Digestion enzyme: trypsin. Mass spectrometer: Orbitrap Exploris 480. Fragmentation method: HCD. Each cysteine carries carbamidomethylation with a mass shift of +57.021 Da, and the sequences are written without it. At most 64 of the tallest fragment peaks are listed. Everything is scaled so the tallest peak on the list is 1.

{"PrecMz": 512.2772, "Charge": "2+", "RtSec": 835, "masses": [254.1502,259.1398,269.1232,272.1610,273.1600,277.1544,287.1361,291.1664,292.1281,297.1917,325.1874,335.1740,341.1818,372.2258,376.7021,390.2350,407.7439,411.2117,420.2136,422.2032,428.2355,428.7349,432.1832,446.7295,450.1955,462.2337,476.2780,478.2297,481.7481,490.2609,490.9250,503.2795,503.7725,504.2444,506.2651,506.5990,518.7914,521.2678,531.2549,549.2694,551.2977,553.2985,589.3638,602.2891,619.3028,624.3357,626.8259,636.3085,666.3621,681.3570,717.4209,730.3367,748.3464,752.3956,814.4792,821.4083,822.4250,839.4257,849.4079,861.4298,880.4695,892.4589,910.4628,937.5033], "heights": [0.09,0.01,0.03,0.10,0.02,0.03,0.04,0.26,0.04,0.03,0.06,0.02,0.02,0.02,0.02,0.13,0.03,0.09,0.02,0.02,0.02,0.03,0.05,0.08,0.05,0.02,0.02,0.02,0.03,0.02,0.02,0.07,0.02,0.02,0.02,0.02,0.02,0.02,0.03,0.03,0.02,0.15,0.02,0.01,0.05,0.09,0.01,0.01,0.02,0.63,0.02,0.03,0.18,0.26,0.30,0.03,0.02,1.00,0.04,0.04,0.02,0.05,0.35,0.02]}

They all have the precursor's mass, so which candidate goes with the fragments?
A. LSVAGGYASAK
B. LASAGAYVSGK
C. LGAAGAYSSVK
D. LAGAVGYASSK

Option B.

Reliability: secure, 99%
Peak assignments: b3-H2O at 254.15 | b3 at 272.16 | y5^2 at 277.15 | internal-ASAG at 287.14 | y3 at 291.17 | internal-GAY at 292.13 | b4-H2O at 325.19 | y7^2 at 341.18 | y4-H2O at 372.23 | y8^2 at 376.70 | y4 at 390.24 | y9-H2O^2 at 411.21 | y9^2 at 420.21 | y10-H2O^2 at 446.73 | y5 at 553.30 | y6 at 624.34 | y7 at 681.36 | y8 at 752.40 | y9-H2O at 821.41 | y9 at 839.43 | y10-H2O at 892.46 | y10 at 910.46
Probable second peptide in the scan: YLEETVDR, 2+, precursor 512.75. Ions: y4 at 490.26 | y5 at 619.30 | y6 at 748.35 | y7 at 861.43